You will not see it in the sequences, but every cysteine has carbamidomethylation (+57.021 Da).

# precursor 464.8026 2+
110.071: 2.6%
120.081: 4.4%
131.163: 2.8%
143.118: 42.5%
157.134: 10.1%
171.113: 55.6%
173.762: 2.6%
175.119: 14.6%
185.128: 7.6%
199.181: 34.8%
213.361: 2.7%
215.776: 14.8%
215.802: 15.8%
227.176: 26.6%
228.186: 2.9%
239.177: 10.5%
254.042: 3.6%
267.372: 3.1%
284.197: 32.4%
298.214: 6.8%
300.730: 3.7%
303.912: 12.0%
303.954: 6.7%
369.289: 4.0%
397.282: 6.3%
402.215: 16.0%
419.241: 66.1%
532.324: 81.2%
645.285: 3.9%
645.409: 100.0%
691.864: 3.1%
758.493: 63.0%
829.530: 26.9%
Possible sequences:
  VAIIIPFR (prob. 95%)
Mods: none
Bonds covered: 6 of 7
Order taken from the database: P6-F7
Labelled peaks: 120.081 [immonium F]; 143.118 [a2]; 157.134 [internal AI-CO]; 171.113 [b2]; 175.119 [y1]; 185.128 [internal AI]; 199.181 [internal II-CO]; 227.176 [internal II]; 284.197 [b3]; 298.214 [internal AII]; 369.289 [a4]; 397.282 [b4]; 402.215 [y3-NH3]; 419.241 [y3]; 532.324 [y4]; 645.409 [y5]; 758.493 [y6]; 829.530 [y7]

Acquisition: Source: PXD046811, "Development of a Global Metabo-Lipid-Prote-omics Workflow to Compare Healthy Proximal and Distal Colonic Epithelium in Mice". Origin (species): Mus musculus. Sample conditions: genotype: wild type; health: healthy. The peptides come from proteins digested with trypsin. Instrument: Q Exactive HF-X, HCD.